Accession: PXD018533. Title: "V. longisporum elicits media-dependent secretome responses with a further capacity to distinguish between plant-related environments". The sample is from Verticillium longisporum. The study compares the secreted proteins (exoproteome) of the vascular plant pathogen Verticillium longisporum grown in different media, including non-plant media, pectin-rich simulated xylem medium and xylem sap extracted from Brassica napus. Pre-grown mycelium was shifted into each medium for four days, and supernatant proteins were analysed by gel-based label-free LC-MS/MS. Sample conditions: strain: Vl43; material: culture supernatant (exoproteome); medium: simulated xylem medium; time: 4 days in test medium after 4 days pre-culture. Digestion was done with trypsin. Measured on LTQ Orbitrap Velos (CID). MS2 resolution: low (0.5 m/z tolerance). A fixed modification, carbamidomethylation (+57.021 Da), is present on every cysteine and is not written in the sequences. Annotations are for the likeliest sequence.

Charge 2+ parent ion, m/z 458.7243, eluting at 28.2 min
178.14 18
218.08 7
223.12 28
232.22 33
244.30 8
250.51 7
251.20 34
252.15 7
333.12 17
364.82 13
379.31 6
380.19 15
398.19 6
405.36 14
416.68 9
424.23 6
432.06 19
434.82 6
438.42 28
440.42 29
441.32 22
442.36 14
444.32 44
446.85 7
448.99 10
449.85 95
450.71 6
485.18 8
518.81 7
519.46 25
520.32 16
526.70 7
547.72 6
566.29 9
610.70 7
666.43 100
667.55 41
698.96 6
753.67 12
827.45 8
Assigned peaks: y2 +KA = 218.08; y3 +D = 333.12; y5 +SV = 519.46; y6 +F = 666.43; y7 +S = 753.67; b2 +YS = 251.20; b3 +F = 398.19; b4 +S = 485.18; b7 +VDK = 827.45; b3-H2O = 380.19; b5-H2O = 566.29; a2 = 223.12; p-H2O^2 = 449.85; y6+i = 667.55
Assignment: YSFSVDKA
Match confidence: 99%
Chemical formula: C42H61N9O14
Error: +0.3 ppm
Matched intensity: 53%
Bonds covered: 7 of 7
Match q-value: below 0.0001
Observed mass: 915.434 Da